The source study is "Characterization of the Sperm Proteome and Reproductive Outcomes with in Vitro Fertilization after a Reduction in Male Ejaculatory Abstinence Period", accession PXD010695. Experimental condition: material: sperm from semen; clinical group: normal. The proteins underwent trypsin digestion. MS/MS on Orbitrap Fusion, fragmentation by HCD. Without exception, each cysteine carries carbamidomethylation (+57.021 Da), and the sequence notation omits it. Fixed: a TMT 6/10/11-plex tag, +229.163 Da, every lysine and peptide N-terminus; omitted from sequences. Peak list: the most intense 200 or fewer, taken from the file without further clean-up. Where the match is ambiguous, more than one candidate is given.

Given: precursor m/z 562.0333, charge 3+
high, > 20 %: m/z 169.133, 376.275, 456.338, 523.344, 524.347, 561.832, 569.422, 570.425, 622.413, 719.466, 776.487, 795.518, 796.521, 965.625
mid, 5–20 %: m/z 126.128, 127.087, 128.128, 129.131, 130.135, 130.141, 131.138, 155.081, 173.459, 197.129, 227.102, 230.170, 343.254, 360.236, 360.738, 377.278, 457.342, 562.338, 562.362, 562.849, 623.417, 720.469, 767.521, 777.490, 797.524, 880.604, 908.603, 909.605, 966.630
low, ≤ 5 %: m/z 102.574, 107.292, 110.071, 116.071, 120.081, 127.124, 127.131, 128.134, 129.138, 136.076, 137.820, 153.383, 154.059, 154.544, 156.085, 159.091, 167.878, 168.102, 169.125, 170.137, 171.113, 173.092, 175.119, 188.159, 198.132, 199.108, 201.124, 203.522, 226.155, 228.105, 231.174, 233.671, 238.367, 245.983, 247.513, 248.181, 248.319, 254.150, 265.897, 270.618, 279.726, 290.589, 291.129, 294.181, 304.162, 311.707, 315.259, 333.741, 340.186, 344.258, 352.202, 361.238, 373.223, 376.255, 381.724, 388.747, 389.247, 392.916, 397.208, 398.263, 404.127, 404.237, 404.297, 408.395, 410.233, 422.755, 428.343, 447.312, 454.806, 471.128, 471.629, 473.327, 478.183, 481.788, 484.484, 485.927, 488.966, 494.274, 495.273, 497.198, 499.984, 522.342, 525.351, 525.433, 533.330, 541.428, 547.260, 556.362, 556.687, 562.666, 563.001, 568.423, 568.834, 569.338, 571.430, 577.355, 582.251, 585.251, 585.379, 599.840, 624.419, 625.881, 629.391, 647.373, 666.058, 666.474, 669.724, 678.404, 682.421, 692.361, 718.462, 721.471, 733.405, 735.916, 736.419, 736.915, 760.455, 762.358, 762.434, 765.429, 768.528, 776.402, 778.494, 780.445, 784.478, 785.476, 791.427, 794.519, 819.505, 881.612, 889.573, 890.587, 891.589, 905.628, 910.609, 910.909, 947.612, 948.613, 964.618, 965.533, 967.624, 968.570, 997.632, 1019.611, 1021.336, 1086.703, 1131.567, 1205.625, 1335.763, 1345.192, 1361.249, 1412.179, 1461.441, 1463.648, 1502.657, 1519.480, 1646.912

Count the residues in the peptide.
11 amino acid residues.

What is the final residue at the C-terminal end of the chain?
Lysine, symbol K.

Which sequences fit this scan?
LILPELGPVFK (very strong, 99%)

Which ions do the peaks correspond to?
120.081 imm F | 126.128 reporter ion | 127.087 int GP-CO | 127.124 reporter ion | 127.131 reporter ion | 128.128 reporter ion | 128.134 reporter ion | 129.131 reporter ion | 129.138 reporter ion | 130.135 reporter ion | 130.141 reporter ion | 131.138 reporter ion | 155.081 int GP | 156.085 int GP isotope | 169.133 int PV-CO | 170.137 int PV-CO isotope | 171.113 int LG | 197.129 int PV | 198.132 int PV isotope | 199.108 int PE-CO | 227.102 int PE | 228.105 int PE isotope | 230.170 tag ion | 231.174 tag ion isotope | 254.150 int GPV | 311.707 y3^2+ | 315.259 a1 | 340.186 int LPE | 343.254 b1 | 344.258 b1 isotope | 360.236 y4^2+ | 360.738 y4^2+ isotope | 361.238 y4^2+ 2nd isotope | 376.275 y1 | 377.278 y1 isotope | 388.747 y5^2+ | 389.247 y5^2+ isotope | 397.208 int PELG | 428.343 a2 | 456.338 b2 | 457.342 b2 isotope | 523.344 y2 | 524.347 y2 isotope | 525.351 y2 2nd isotope | 541.428 a3 | 556.362 precursor-NH3^3+ | 569.422 b3 | 570.425 b3 isotope | 571.430 b3 2nd isotope | 622.413 y3 | 623.417 y3 isotope | 624.419 y3 2nd isotope | 666.474 b4 | 719.466 y4 | 720.469 y4 isotope | 721.471 y4 2nd isotope | 767.521 a5 | 768.528 a5 isotope | 776.487 y5 | 777.490 y5 isotope | 778.494 y5 2nd isotope | 795.518 b5 | 796.521 b5 isotope | 797.524 b5 2nd isotope | 880.604 a6 | 881.612 a6 isotope | 889.573 y6 | 908.603 b6 | 909.605 b6 isotope | 910.609 b6 2nd isotope | 947.612 b7-H2O | 948.613 b7-H2O isotope | 965.625 b7 | 966.630 b7 isotope

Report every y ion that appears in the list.
y1, y2, y3, y4, y5 and y6.

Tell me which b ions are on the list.
b1, b2, b3, b4, b5, b6 and b7.

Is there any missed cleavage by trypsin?
No site was missed.